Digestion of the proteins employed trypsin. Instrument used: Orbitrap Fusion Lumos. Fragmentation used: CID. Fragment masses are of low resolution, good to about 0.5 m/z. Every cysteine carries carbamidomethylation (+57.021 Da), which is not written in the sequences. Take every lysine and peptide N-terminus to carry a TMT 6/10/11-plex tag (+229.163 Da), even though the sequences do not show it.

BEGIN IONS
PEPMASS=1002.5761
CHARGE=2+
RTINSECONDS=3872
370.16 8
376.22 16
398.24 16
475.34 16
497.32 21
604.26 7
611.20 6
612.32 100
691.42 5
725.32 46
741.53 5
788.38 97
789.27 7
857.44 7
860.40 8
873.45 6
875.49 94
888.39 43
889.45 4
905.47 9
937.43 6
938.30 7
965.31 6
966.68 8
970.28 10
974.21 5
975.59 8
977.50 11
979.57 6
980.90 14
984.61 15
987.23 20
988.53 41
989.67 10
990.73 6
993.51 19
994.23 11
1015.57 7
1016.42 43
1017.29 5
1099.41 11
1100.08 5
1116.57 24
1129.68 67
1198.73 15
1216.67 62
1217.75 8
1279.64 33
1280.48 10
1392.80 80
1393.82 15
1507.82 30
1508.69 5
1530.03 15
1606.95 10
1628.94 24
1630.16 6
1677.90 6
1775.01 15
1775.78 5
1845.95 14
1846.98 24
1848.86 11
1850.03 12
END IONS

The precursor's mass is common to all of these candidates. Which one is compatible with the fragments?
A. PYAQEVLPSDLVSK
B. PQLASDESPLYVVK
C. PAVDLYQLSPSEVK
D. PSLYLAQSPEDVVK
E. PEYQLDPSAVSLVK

Answer: C

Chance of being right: 0.99
Annotation:
m/z 370.16: a2
m/z 376.22: y1
m/z 398.24: b2
m/z 475.34: y2
m/z 497.32: b3
m/z 604.26: y3
m/z 612.32: b4
m/z 691.42: y4
m/z 725.32: b5
m/z 788.38: y5
m/z 789.27: y5 M+1
m/z 857.44: y6-H2O
m/z 860.40: a6
m/z 875.49: y6
m/z 888.39: b6
m/z 889.45: b6 M+1
m/z 988.53: y7
m/z 989.67: y7 M+1
m/z 993.51: precursor-H2O^2
m/z 1016.42: b7
m/z 1017.29: b7 M+1
m/z 1116.57: y8
m/z 1129.68: b8
m/z 1198.73: b9-H2O
m/z 1216.67: b9
m/z 1217.75: b9 M+1
m/z 1279.64: y9
m/z 1280.48: y9 M+1
m/z 1392.80: y10
m/z 1393.82: y10 M+1
m/z 1507.82: y11
m/z 1508.69: y11 M+1
m/z 1606.95: y12
m/z 1628.94: b13
m/z 1677.90: y13